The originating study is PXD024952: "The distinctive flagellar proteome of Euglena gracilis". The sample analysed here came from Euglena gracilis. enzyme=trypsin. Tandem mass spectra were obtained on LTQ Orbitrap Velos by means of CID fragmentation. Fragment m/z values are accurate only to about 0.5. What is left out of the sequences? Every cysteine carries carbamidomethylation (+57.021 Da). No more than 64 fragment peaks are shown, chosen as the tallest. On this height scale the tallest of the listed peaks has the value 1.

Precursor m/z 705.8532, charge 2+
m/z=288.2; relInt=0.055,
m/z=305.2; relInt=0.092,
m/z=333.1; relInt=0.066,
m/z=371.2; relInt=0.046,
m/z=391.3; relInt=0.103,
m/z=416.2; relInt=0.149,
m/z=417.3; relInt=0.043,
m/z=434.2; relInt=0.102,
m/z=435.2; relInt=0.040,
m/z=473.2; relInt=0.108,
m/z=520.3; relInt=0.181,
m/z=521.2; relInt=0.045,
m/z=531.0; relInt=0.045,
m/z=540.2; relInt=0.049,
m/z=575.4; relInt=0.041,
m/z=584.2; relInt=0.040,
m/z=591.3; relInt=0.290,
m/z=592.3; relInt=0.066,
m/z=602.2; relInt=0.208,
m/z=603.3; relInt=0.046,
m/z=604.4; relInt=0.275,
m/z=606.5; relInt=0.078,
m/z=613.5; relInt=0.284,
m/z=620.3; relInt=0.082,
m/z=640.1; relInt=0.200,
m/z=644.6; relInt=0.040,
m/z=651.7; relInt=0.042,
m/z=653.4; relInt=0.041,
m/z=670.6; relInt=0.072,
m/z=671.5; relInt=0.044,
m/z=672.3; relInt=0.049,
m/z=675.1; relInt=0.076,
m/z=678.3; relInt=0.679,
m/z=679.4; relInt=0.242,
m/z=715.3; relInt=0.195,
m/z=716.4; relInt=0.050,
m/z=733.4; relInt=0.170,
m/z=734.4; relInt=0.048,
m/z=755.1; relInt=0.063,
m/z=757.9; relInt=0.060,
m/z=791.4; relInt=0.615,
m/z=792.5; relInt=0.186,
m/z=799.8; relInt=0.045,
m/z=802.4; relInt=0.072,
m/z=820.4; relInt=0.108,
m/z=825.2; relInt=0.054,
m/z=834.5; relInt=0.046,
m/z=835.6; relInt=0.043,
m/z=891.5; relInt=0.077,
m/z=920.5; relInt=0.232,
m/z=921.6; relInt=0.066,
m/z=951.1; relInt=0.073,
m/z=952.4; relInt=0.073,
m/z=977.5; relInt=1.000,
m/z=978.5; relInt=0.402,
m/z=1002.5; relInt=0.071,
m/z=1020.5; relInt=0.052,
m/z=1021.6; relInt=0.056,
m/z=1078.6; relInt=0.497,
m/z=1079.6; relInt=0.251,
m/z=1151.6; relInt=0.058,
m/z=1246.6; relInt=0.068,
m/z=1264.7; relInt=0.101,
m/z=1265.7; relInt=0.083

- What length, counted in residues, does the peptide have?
  14 residues long.

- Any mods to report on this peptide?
  Nope.

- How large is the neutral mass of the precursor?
  The expression (m/z − 1.00728) × 2 evaluates to 1409.692 Da.

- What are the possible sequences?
  - GGAFTGEISAEMIK: high

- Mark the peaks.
  y3 +MIK	391.3
y4 +E	520.3
y5 +A	591.3
y6 +S	678.3
y7 +I	791.4
y8 +E	920.5
y9 +G	977.5
y10 +T	1078.6
y11²⁺ +F	613.5
b4	333.1
b5 +T	434.2
b7 +GE	620.3
b8 +I	733.4
b9 +S	820.4
b10 +A	891.5
b11 +E	1020.5
b12 +M	1151.6
b13 +I	1264.7
y11-H2O²⁺	604.4
y12-H2O²⁺	640.1
b5-H2O	416.2
b6-H2O	473.2
b7-H2O	602.2
b8-H2O	715.3
b9-H2O	802.4
b11-H2O	1002.5
b13-H2O	1246.6
a4	305.2
b5-H2O M+1	417.3
b5 M+1	435.2
y4 M+1	521.2
b7-H2O M+1	603.3
y6 M+1	679.4
b8-H2O M+1	716.4
b8 M+1	734.4
y7 M+1	792.5
y8 M+1	921.6
y9 M+1	978.5
y10 M+1	1079.6
b13 M+1	1265.7

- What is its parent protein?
  Triosephosphate isomerase (Q6VEG6), residues 72 to 85.

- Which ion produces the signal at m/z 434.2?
  The ion b5 gives the peak at m/z 434.2; it corresponds to the first 5 residues (GGAFT), charge 1+.

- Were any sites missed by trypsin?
  None present.